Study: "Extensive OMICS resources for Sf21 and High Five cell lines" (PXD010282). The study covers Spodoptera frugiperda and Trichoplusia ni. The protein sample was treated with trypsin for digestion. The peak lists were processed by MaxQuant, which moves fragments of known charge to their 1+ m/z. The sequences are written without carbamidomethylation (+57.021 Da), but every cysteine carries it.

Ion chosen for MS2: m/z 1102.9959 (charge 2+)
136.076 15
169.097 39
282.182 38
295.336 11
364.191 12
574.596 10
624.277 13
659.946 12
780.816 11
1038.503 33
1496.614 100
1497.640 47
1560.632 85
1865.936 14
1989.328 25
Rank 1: SLYPALPTEEDSMFSTNM[Oxidation]R
How sure: tentative
Neutral mass: 2203.977 Da
Peak labels:
136.076: imm. Y
282.182: internal PAL
364.191: b3
624.277: y5
780.816: y13²⁺
1560.632: y13